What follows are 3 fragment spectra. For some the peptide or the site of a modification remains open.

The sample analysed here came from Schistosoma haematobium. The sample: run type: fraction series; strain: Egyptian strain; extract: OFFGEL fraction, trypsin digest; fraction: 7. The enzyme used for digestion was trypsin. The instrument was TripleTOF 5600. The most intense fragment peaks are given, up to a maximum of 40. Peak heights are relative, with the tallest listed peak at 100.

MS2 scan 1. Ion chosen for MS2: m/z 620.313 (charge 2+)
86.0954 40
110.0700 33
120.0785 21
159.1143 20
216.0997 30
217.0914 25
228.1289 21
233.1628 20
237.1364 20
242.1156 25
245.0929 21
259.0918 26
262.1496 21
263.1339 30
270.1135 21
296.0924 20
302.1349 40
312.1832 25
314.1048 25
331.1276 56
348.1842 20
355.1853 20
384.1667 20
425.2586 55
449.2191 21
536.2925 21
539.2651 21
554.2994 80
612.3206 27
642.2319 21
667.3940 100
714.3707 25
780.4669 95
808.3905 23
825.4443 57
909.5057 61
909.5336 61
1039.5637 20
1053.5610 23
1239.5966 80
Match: NSEEILELHR, 0.50 or NSEELLELHR, 0.50
Ion assignments, taking the likeliest candidate: 425.2586 y3 | 554.2994 y4 | 667.3940 y5 | 780.4669 y6 | 909.5057 y7 | 331.1276 b3 | 536.2925 y4-H2O | 259.0918 internal-EE | 86.0954 imm. L/I | 110.0700 imm. H

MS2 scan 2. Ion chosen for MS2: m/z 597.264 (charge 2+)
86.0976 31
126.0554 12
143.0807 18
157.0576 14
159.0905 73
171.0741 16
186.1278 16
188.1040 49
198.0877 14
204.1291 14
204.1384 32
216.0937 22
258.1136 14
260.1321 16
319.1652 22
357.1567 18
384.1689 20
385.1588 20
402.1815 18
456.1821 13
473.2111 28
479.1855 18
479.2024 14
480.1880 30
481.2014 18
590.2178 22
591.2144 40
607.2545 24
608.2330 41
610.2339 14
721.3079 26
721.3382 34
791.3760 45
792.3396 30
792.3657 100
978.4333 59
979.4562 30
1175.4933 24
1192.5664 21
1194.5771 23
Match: no confident match

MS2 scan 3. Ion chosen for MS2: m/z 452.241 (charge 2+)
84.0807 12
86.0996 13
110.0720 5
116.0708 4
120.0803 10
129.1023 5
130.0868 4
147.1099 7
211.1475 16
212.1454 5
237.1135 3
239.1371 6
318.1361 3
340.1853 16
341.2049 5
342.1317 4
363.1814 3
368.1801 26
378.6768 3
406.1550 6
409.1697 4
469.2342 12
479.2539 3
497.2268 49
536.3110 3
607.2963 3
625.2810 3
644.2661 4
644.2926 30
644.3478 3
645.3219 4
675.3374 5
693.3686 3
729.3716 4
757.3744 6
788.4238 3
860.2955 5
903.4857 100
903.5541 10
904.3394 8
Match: unidentified